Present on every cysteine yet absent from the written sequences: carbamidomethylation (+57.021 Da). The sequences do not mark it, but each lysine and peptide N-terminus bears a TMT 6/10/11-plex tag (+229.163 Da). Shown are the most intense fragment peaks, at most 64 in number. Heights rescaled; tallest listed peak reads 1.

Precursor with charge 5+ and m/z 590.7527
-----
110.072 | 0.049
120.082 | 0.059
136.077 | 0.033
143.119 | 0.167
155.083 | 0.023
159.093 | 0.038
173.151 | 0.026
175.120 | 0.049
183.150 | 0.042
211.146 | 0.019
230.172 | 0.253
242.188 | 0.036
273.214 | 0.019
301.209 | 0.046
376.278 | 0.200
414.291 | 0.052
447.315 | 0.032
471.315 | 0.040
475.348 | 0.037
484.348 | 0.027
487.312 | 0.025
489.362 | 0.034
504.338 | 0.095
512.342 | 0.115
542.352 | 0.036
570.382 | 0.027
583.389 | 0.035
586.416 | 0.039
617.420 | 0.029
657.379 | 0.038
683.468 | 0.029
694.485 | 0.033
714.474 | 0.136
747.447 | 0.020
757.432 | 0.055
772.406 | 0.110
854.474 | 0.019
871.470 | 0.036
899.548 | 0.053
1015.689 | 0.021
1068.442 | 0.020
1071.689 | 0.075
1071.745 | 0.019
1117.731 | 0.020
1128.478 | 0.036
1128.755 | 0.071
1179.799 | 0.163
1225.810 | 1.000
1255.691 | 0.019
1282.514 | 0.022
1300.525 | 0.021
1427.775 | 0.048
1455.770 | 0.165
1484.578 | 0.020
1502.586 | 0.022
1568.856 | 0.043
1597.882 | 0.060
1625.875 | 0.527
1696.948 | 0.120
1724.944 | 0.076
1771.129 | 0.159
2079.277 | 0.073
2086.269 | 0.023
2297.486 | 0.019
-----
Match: ALGADDVIDRAELGVPGKPLQK, 99%
Modifications: only the fixed ones; Monoisotopic mass: 2948.7267 Da; Explained intensity: 70%; Cleavages seen: 17 of 21; Precursor neutral mass: 2948.727 Da
Fragment annotation: 155.08 [internal PG]; 183.15 [internal PL-CO]; 211.15 [internal PL]; 230.17 [tag ion]; 273.21 [a1]; 301.21 [b1]; 376.28 [y1]; 414.29 [b2]; 471.32 [b3]; 487.31 [y2-NH3]; 504.34 [y2]; 512.34 [internal PGK]; 542.35 [b4]; 617.42 [y3]; 657.38 [b5]; 714.47 [y4]; 772.41 [b6]; 871.47 [b7]; 1128.76 [y6]; 1225.81 [y7]; 1255.69 [b10]; 1427.78 [a12]; 1455.77 [b12]; 1568.86 [b13]; 1597.88 [a14]; 1625.88 [b14]; 1696.95 [a15]; 1724.94 [b15]; 2079.28 [y15]

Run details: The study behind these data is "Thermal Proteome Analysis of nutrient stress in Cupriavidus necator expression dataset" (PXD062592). The specimen is from Cupriavidus necator H16. Recorded for this sample: strain: H16; material: cells. Digestion of the proteins employed trypsin. Instrument used: Q Exactive. Fragment peaks have been charge-reduced to 1+ wherever their charge could be determined.